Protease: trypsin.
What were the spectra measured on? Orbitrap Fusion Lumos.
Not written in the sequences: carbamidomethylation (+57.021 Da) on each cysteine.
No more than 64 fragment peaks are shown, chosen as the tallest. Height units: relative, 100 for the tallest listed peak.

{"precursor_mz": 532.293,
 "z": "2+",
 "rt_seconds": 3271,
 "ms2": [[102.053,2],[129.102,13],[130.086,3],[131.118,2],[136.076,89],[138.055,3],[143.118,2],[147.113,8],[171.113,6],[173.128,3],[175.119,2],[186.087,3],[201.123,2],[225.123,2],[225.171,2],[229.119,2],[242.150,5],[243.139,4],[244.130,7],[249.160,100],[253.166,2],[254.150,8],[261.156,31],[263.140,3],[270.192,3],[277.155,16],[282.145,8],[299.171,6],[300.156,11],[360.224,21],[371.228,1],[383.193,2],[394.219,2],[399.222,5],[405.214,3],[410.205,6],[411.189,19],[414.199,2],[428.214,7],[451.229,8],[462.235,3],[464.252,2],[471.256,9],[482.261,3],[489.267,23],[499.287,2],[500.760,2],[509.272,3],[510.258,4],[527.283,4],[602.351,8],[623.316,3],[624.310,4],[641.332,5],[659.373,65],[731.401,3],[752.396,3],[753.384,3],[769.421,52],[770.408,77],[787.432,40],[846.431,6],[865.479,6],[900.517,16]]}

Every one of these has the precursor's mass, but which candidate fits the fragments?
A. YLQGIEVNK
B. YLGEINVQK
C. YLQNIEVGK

Option A: YLQGIEVNK.

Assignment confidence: 0.99
Annotation: a2 (249.160); immonium Y (136.076); y7-NH3 (770.408); y6 (659.373); y7-H2O (769.421); y7 (787.432); y2 (261.156); y4 (489.267); y3 (360.224); b2 (277.155); y8 (900.517); y1-H2O (129.102); internal GIE (300.156); y4-H2O (471.256); internal GIE-H2O (282.145); y5 (602.351); y1 (147.113); internal QGIE (428.214); y2-NH3 (244.130); internal LQG (299.171); internal GI (171.113); internal GIEV (399.222); internal LQ (242.150); b3 (405.214); internal QG (186.087); y1-NH3 (130.086); b4 (462.235); internal EV-CO (201.123); internal GI-CO (143.118); internal EV (229.119); y7^2+ (394.219)